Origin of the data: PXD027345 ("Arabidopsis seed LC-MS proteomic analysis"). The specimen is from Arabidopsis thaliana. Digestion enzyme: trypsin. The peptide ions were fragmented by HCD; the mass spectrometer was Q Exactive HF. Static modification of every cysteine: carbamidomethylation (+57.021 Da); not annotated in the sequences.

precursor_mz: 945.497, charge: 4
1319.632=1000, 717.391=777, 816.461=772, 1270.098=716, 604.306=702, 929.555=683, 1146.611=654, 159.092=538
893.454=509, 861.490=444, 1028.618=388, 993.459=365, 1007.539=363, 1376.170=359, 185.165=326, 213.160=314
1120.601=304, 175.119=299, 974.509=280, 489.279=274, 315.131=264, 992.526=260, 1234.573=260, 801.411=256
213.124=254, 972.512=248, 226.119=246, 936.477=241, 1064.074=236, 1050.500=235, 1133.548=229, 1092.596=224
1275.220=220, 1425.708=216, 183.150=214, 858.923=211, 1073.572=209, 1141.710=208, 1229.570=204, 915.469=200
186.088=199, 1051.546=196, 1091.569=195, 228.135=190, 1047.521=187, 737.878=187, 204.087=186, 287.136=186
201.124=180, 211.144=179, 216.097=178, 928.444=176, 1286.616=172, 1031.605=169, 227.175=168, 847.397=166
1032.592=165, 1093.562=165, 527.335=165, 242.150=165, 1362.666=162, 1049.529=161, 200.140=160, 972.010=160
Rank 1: RGDVFASLAGVSQWWYNRGDSDAVIVIVLDVTNR
ID confidence: 90%
Intensity explained: 52%
Assigned peaks: 159.092 = Imm-W, 175.119 = y(1)+, 185.165 = internal VI-CO, 201.124 = internal SL, 213.160 = internal VI, 216.097 = internal SQ, 228.135 = internal AGV, 242.150 = internal LAG, 489.279 = y(4)+, 604.306 = y(5)+, 717.391 = y(6)+, 737.878 = b(14)++, 816.461 = y(7)+, 929.555 = y(8)+, 974.509 = b(10)+, 1028.618 = y(9)+, 1047.521 = b(18)++, 1051.546 = y(19)-NH3++, 1073.572 = b(11)+, 1133.548 = b(20)++, 1141.710 = y(10)+, 1234.573 = b(22)++, 1270.098 = b(23)++, 1319.632 = b(24)++, 1376.170 = b(25)++, 1425.708 = b(26)++